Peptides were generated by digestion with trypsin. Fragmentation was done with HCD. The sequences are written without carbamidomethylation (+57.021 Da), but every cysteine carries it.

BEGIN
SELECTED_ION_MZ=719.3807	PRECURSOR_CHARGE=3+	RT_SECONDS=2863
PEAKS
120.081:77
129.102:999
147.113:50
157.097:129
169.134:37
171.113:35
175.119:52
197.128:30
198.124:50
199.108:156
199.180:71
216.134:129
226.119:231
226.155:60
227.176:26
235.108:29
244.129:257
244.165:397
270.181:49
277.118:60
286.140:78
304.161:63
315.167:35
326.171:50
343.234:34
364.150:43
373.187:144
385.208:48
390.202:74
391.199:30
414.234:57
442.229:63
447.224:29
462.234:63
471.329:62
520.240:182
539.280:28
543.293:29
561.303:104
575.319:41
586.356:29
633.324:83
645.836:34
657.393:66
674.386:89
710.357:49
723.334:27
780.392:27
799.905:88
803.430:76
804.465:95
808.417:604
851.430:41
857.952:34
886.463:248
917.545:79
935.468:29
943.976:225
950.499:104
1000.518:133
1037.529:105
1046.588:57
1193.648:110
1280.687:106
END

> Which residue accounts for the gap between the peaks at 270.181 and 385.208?
A difference of 115.027 is observed; it matches aspartate (D), residue mass 115.027.

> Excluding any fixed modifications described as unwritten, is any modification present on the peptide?
Reportable modification: yes; carbamylation on the N-terminus.

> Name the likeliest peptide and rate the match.
(+43.01)-IIDGVPVEITEKETREER
Est. probability: 99%

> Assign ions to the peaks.
129.102 = a1; 157.097 = b1; 169.134 = internal-VP-CO; 175.119 = y1; 197.128 = internal-VP; 270.181 = b2; 286.140 = internal-IDG; 304.161 = y2; 326.171 = internal-PVE; 385.208 = b3; 414.234 = a4; 442.229 = b4; 645.836 = y10++; 710.357 = y11++; 799.905 = y13-NH3++; 808.417 = y13++; 857.952 = y14++; 886.463 = y15++; 935.468 = y16-NH3++; 943.976 = y16++; 1000.518 = y17++